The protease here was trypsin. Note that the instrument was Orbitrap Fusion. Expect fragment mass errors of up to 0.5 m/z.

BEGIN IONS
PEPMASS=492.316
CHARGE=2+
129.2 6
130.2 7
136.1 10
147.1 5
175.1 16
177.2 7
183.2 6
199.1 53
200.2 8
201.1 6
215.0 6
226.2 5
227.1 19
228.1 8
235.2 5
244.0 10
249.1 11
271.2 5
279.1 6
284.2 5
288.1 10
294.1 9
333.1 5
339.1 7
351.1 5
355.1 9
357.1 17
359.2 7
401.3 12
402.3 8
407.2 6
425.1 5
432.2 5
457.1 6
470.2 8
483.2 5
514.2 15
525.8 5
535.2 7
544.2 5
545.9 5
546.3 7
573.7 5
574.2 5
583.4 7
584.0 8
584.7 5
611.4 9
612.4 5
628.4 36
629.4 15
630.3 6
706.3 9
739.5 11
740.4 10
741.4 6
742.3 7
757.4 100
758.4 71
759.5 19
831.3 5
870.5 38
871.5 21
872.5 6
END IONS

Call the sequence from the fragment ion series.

For precursor m/z 492.316 and charge 2+: neutral mass 982.617 Da.

Beginning at water plus a proton (19.018), read the y ions from the C-terminus:
y1 175.1: +156.1 = R
y2 288.1: +113.0 = L/I
y3 401.3: +113.2 = L/I
y4 514.2: +112.9 = L/I
y5 628.4: +114.2 = N
y6 757.4: +129.0 = E
y7 870.5: +113.1 = L/I
MH+ exceeds the last y ion by 113.1, corresponding to L/I

b ions, from the N-terminus, starting at a proton (1.007):
b2 227.1: +226.1 = a gap, perhaps E + P, or L/I + L/I
b4 470.2: +243.1 = a gap, perhaps D + K/Q, or E + N, or G + W, or R + S
b5 583.4: +113.2 = L/I
Difference between MH+ less water and the last b ion: 382.2 = a gap that this step does not resolve

So the match is LLENLLLR, and its mass works out to 982.618 Da. The steps do not tell L from I, so the letters chosen there are not shown by the ladders.

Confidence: secure, 99%
Annotation: 175.1: y1, 199.1: a2, 227.1: b2, 271.2: y2-NH3, 288.1: y2, 401.3: y3, 470.2: b4, 514.2: y4, 583.4: b5, 611.4: y5-NH3, 612.4: y5-NH3 isotope, 628.4: y5, 629.4: y5 isotope, 739.5: y6-H2O, 757.4: y6, 870.5: y7, 871.5: y7 isotope